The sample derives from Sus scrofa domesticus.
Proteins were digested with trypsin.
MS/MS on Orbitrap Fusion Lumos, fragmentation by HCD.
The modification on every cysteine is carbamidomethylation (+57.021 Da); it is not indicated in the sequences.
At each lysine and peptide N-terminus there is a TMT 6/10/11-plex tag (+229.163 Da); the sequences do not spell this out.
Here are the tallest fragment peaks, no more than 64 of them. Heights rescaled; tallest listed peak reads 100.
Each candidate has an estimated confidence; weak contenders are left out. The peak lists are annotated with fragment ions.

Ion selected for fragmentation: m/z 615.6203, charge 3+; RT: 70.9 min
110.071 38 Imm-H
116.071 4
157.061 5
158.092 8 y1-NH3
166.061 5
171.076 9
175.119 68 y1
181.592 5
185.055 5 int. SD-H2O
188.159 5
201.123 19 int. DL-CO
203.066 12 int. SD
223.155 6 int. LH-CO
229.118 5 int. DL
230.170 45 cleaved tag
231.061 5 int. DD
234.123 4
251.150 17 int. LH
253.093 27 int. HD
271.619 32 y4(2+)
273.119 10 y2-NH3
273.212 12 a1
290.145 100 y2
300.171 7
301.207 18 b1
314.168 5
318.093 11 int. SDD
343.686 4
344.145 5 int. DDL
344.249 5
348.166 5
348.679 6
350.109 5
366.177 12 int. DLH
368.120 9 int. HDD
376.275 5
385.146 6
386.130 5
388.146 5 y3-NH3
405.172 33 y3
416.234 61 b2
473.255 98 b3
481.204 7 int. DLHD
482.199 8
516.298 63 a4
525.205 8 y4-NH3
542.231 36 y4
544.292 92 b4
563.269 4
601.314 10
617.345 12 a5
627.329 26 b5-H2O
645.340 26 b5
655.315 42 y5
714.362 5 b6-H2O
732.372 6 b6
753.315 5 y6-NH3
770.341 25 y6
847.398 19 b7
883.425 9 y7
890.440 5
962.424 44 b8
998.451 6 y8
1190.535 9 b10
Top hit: ADGATSDDLDLHDDR [high]
Modified residues: only the fixed ones
Theoretical neutral mass: 1843.8387 Da
Error: +0.2 ppm
Intensity explained: 90%
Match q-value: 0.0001
Precursor neutral mass: 1843.839 Da